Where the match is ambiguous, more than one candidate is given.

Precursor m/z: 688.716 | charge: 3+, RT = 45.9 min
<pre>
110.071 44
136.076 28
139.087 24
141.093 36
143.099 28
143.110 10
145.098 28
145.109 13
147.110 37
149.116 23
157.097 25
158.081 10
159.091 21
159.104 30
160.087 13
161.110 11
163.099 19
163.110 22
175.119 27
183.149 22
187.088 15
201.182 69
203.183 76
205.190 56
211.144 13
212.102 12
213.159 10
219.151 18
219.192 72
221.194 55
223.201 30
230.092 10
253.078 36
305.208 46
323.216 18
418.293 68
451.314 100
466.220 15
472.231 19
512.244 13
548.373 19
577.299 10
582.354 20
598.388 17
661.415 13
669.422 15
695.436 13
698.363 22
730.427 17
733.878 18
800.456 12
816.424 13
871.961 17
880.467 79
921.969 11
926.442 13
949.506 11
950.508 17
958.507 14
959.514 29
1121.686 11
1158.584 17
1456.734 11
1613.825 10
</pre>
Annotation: no assignments
Leading candidate: unassigned

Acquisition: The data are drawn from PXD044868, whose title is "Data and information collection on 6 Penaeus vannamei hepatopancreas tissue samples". Organism(s): Penaeus vannamei. Conditions of this sample: material: hepatopancreas; treatment: white spot syndrome virus infection; time: 12 h post infection. Digested with trypsin. Instrument: Q Exactive HF.